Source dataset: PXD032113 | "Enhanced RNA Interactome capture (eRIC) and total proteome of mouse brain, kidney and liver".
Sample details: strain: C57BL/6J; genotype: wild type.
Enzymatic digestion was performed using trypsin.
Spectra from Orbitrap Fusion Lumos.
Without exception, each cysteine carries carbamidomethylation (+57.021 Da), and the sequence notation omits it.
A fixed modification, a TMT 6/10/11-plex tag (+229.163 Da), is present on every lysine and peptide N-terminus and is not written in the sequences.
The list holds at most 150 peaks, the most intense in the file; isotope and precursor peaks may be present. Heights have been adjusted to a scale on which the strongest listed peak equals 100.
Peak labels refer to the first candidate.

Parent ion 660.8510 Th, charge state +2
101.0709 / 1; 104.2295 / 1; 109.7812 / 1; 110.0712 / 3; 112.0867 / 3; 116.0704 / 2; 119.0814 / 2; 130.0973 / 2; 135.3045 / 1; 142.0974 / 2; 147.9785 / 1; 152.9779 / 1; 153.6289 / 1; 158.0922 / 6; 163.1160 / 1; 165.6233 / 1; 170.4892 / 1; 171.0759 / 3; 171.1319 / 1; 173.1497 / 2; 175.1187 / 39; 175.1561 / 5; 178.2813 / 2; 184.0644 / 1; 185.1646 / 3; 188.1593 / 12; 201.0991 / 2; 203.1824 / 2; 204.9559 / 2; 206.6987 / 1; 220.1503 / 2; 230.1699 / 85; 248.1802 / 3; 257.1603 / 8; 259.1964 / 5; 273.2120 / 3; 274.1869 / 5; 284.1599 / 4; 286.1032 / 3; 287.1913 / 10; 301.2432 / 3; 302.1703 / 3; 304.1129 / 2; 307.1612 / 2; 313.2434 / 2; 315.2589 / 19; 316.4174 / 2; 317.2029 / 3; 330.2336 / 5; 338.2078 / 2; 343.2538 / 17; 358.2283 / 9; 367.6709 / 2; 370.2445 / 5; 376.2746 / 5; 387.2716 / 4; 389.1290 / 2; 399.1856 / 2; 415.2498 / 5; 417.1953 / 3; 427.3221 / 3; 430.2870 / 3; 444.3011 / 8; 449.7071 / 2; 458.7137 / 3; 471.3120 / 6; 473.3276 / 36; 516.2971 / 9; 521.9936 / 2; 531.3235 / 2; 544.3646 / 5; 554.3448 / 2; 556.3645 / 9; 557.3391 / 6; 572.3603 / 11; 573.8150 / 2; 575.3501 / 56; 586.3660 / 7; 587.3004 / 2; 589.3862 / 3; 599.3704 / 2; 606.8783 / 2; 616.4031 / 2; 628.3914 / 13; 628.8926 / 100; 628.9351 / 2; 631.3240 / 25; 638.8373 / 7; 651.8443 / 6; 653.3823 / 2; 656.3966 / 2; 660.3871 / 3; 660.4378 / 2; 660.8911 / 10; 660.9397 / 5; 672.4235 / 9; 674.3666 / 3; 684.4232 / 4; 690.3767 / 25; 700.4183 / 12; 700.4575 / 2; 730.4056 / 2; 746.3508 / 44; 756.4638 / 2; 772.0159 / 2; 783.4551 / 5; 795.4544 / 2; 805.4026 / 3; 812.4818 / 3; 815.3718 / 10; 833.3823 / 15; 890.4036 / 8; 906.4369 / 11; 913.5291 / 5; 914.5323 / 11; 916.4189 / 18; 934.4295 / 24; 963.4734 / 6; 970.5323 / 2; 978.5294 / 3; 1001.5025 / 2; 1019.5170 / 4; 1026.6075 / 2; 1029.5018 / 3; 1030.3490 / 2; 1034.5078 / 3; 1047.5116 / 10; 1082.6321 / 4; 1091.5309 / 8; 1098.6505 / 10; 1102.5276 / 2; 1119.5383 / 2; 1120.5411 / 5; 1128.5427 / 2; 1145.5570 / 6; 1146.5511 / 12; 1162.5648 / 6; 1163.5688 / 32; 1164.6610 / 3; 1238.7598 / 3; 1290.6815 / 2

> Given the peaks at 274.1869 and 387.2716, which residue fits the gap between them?
It works out to 113.0847, which fits leucine or isoleucine (L/I) (residue mass 113.0841).

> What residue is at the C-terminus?
Arginine, R.

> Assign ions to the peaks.
immonium R-NH3	112.0867
y1-NH3	158.0922
y1	175.1187
whole tag	230.1699
y2-NH3	257.1603
a1	259.1964
y2	274.1869
internal-STL-H2O	284.1599
internal-DST-H2O	286.1032
b1	287.1913
internal-STL	302.1703
internal-DST	304.1129
a2	330.2336
b2	358.2283
y3-NH3	370.2445
y3	387.2716
internal-GTDD	389.1290
b3	415.2498
internal-DSTL	417.1953
b4	516.2971
y5-H2O	557.3391
y5	575.3501
b5	631.3240
precursor-H2O(2+)	651.8443
y6	690.3767
b6	746.3508
y7	805.4026
b7-H2O	815.3718
b7	833.3823
a8	906.4369
b8-H2O	916.4189
b8	934.4295
y9	963.4734
a9	1019.5170
b9-H2O	1029.5018
y10	1034.5078
b9	1047.5116

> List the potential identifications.
GAGTDDSTLVR (confident, 99%)

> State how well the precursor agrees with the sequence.
Compared with the calculated m/z (660.8515), the error amounts to -0.7 ppm.

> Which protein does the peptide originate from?
Annexin A7 (Anxa7, Q07076), residues 406 to 416.

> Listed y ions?
y1, y2, y3, y5, y6, y7, y9 and y10.